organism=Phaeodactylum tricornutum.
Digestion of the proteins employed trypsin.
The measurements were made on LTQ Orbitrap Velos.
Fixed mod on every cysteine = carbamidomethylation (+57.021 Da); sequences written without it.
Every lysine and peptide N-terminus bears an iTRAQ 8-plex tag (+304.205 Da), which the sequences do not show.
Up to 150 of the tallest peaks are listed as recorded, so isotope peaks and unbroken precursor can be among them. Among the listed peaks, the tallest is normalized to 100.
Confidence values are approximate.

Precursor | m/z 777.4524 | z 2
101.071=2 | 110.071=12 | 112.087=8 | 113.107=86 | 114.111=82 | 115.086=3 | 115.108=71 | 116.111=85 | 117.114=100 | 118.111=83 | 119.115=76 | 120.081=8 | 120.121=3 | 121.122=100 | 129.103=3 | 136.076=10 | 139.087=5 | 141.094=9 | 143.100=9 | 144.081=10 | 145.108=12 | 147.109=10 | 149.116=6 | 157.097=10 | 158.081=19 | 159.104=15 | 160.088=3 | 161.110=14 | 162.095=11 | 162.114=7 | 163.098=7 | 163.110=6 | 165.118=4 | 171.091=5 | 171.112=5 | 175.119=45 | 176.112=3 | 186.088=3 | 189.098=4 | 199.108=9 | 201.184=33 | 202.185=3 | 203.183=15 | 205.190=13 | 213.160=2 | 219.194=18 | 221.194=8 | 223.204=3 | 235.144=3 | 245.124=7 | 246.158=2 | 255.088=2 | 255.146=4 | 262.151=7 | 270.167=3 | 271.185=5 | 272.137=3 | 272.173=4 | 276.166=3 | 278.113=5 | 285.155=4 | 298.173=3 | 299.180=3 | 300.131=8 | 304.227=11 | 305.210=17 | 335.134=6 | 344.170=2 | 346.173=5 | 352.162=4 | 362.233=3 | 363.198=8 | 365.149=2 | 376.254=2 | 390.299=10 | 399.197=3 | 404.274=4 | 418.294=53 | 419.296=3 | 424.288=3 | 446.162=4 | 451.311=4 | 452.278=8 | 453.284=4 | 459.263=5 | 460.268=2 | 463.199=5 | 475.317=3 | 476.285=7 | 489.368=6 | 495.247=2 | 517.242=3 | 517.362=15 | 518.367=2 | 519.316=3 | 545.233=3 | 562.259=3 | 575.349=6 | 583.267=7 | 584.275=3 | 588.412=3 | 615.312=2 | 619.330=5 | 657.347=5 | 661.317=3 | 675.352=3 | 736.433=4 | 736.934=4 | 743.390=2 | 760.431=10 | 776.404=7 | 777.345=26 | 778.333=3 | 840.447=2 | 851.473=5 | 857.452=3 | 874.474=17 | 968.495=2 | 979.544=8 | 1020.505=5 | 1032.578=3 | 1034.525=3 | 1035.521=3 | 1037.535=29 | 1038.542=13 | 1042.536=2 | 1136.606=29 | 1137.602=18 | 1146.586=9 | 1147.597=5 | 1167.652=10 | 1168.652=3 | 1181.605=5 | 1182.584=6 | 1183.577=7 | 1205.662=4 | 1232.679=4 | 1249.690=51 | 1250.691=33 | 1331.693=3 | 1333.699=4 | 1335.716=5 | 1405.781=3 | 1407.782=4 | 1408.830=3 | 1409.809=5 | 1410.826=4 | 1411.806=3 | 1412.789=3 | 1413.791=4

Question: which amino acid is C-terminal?
Arginine, written R.

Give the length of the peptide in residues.
11 residues long.

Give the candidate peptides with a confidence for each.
{"LVYNGQVLTSR": "99%"}

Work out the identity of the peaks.
101.071 Imm-Q, 112.087 Imm-R-NH3, 113.107 tag reporter, 114.111 tag reporter, 115.108 tag reporter, 116.111 tag reporter, 117.114 tag reporter, 118.111 tag reporter, 119.115 tag reporter, 120.121 tag reporter, 121.122 tag reporter, 136.076 Imm-Y, 175.119 y1, 245.124 y2-NH3, 262.151 y2, 285.155 internal-GQV, 300.131 internal-NGQ, 305.210 whole tag, 335.134 internal-YNG, 346.173 y3-NH3, 363.198 y3, 390.299 a1, 399.197 internal-NGQV, 418.294 b1, 419.296 b1 iso1, 476.285 y4, 489.368 a2, 517.362 b2, 518.367 b2 iso1, 575.349 y5, 760.431 y7, 857.452 y8-NH3, 874.474 y8, 979.544 b6, 1020.505 y9-NH3, 1037.535 y9, 1038.542 y9 iso1, 1136.606 y10, 1137.602 y10 iso1